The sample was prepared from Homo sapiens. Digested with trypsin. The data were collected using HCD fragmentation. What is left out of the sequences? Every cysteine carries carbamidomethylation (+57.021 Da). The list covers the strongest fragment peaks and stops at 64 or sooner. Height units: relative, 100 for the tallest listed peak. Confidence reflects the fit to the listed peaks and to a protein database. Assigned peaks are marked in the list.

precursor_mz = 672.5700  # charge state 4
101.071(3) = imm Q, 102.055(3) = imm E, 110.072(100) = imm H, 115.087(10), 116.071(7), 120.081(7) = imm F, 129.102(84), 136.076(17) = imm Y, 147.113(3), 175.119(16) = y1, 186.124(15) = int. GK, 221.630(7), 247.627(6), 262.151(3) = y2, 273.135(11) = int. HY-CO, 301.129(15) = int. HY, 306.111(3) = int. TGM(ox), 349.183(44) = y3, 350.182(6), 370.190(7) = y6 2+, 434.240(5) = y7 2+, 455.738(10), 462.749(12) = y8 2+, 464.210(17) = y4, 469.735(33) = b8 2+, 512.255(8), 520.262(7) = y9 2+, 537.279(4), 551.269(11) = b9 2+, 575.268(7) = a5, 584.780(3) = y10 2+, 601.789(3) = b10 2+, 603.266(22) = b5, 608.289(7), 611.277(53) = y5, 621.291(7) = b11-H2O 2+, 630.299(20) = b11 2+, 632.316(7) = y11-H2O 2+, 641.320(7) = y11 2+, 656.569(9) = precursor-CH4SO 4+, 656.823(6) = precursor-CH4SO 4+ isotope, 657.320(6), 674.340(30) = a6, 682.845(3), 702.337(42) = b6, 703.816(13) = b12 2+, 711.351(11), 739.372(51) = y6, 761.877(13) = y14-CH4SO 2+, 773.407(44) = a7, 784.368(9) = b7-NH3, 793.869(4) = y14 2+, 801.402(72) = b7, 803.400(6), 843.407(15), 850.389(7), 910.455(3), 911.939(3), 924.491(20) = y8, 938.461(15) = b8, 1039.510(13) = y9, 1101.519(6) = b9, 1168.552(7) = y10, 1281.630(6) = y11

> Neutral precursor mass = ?
Multiplying (m/z − 1.00728) by 4 gives a neutral mass of 2686.251 Da.

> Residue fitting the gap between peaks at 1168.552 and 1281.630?
Spacing 113.078 -> leucine or isoleucine (L/I), residue mass 113.084.

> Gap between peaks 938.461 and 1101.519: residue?
Between the peaks lies a gap of 163.058, matching tyrosine (Y), for which the residue mass is 163.063.

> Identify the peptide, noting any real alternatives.
1) RGQTCVVHYTGM(ox)LEDGKKFDSSR (99%)